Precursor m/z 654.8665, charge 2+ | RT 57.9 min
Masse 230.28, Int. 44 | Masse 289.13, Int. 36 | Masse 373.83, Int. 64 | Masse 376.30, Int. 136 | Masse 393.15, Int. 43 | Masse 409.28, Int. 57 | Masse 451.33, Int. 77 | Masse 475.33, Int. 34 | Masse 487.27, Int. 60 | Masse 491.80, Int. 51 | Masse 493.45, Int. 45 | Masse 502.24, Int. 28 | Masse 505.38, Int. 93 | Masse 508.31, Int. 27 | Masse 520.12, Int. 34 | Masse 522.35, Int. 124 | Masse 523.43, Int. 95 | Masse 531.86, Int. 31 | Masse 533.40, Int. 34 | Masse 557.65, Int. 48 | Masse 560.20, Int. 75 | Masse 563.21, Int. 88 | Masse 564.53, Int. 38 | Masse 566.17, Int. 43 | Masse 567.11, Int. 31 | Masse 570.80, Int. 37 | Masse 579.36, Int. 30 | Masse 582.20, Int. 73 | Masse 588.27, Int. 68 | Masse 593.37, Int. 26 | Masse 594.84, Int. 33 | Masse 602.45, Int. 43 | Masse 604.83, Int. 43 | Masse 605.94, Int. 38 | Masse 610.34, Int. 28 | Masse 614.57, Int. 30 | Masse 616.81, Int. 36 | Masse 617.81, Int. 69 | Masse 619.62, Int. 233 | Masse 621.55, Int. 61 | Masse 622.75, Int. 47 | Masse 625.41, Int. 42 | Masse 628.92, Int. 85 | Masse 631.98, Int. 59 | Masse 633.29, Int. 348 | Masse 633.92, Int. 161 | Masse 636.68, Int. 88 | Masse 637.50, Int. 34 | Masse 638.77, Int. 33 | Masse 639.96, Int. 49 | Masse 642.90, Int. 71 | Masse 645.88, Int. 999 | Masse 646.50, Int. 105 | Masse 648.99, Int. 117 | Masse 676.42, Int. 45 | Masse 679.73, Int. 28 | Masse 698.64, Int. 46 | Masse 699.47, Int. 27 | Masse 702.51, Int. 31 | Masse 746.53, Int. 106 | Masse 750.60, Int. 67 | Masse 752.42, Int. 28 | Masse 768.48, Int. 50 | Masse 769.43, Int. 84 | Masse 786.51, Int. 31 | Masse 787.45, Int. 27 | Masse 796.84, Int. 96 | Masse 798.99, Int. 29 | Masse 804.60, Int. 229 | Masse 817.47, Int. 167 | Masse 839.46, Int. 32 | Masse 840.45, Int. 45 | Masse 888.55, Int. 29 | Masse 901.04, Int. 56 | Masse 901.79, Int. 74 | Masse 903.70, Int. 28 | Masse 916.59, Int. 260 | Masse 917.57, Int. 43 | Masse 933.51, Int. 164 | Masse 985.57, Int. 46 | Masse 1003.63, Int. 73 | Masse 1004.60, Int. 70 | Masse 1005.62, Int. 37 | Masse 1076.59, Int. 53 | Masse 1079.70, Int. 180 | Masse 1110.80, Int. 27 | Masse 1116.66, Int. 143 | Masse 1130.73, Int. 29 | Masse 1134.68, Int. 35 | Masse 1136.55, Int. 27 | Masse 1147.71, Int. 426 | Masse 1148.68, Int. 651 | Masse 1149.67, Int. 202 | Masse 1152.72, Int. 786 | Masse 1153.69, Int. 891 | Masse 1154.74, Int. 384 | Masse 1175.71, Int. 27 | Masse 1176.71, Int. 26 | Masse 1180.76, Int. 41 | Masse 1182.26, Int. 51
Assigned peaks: y2-NH3 = 289.13, b1 = 376.30, y3 = 393.15, b2-H2O = 487.27, b2 = 505.38, y5 = 563.21, b3 = 633.29, precursor-H2O++ = 645.88, y6 = 676.42, b4 = 746.53, y7-H2O = 786.51, y7 = 804.60, b5 = 817.47, b6 = 916.59, b6 isotope = 917.57, y8 = 933.51, b7-H2O = 985.57, b7 = 1003.63, b8-H2O = 1116.66, b8 = 1134.68
Match: (tmtpro)-AEQLAVSMR - very high, 99%
Modifications: a TMTpro tag on the N-terminus
Molecular formula: C49[13C]7H98N14[15N]2O17S
Monoisotopic mass: 1307.7192 Da
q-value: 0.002
Stretches of unproven order: none

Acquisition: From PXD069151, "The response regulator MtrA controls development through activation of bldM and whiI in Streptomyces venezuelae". The sample derives from Streptomyces venezuelae. Sample conditions: strain: NRRL B-65442; material: mycelium from agar colonies; time: 5 days; mixed channels: wild type and mtrA deletion, each on MYM agar and R2YE agar; genome: NZ_CP018074.1. Enzyme used for proteolysis: trypsin. The mass spectrometer used was Orbitrap Eclipse, with CID as the fragmentation method. Fragments were measured at unit resolution, so match them within 0.5 m/z.